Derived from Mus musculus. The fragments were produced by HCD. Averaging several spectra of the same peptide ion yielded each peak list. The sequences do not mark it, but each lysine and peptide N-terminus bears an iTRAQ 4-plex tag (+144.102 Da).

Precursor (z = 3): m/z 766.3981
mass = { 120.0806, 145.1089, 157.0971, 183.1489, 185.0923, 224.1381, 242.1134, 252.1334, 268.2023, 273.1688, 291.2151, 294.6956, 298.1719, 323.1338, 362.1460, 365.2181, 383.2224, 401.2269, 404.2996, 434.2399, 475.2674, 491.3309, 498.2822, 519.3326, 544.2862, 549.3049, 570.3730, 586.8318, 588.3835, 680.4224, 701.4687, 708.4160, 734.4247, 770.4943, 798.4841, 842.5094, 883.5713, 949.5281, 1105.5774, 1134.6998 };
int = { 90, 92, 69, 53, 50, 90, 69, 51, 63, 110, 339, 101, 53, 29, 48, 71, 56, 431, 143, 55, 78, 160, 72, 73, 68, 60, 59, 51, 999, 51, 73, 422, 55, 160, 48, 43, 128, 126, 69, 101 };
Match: QQPPLGPSSS[+79.9663]LLS[+79.9663]LPSLK
Confidence: tentative
Next best: QQPPLGPSS[+79.9663]SLLS[+79.9663]LPSLK, doubtful
Assigned peaks, assuming the first:
y4	588.38
b2	401.23
b5	708.42
y1	291.22
y3	491.33
y6-H3PO4	770.49
y2	404.30
y7-H3PO4	883.57
b8	949.53
b1	273.17
y4(2+)	294.70
cleaved tag	145.11
y5	701.47
b3	498.28
int(PPLG)	365.22
int(PS-CO)	157.10
b10-H3PO4	1105.58
int(GPS)	242.11
int(PPLGPS)	549.30
y4-H2O	570.37
int(LPS)	298.17
a5	680.42
int(PS)	185.09